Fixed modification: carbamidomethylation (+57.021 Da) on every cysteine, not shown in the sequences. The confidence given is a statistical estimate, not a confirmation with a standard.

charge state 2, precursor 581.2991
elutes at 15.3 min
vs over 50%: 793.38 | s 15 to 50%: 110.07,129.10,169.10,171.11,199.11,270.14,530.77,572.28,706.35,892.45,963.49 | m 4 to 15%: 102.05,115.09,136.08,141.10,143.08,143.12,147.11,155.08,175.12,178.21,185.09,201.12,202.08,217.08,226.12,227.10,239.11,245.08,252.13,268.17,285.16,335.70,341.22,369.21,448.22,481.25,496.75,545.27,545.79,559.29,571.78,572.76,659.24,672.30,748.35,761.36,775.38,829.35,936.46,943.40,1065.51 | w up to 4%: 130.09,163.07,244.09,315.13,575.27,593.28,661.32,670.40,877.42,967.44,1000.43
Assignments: [(793.38, "y8"), (270.14, "b3"), (530.77, "y11^2"), (963.49, "y10"), (199.11, "b2"), (706.35, "y7"), (892.45, "y9"), (171.11, "a2"), (169.10, "PA internal"), (369.21, "b4"), (341.22, "a4"), (141.10, "PA-28 internal"), (252.13, "b3-18"), (545.27, "y5-17"), (175.12, "y1"), (268.17, "PAV internal"), (775.38, "y8-18"), (202.08, "SN internal")]
Candidates:
- TPAVSGSNSVSR | 99%
PTMs: none; Chemical formula: C46H80N16O19; Monoisotopic mass: 1160.5786 Da; Share of listed intensity explained: 60%; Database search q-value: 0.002; Neutral mass: 1160.584 Da; Peptide ends: one end was not made by the enzyme

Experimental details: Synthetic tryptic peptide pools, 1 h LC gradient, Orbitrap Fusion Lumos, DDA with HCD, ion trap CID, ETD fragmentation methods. Recorded for this sample: run type: standard; material: synthetic tryptic peptide pool. The technique used to fragment the peptides was HCD. Sample: chemically synthesised peptides.